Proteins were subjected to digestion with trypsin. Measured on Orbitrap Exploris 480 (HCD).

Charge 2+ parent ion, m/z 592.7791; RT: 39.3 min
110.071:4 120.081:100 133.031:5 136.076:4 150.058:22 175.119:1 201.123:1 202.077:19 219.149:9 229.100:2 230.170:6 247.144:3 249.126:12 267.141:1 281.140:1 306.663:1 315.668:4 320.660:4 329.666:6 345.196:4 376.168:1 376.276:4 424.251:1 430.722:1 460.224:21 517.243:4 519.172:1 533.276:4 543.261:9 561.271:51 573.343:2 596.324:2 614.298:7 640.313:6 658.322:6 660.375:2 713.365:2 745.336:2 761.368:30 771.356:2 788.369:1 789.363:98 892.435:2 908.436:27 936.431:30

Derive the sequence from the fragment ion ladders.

Precursor m/z 592.7791, charge 2+, neutral mass 1183.544 Da.

Reading from the N-terminal end, the b series starts at a proton (1.007):
b1 345.196: +344.189 = D with the terminal +229.16
b2 460.224: +115.028 = D
b3 561.271: +101.047 = T
b4 658.322: +97.051 = P
b5 789.363: +131.041 = M
b6 936.431: +147.068 = F
(MH+ - H2O) less the final b ion: 230.11 = perhaps E + T, or M + V (order unknown)

From these steps alone: [+229.1629]-DDTPMF[230.11].

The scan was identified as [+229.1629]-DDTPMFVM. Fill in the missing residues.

Gap 230.11 -> VM (230.109)
Whole peptide: calculated 1183.546 Da, measured 1183.544.

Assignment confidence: confident, 99%
Assigned peaks:
* 120.08 = immonium F
* 150.06 = y1+
* 219.15 = internal FV-CO
* 229.10 = internal PM
* 230.17 = intact tag
* 247.14 = internal FV
* 249.13 = y2+
* 345.20 = b1+
* 376.17 = internal PMF
* 460.22 = b2+
* 533.28 = a3+
* 543.26 = b3-H2O+
* 561.27 = b3+
* 640.31 = b4-H2O+
* 658.32 = b4+
* 761.37 = a5+
* 771.36 = b5-H2O+
* 789.36 = b5+
* 908.44 = a6+
* 936.43 = b6+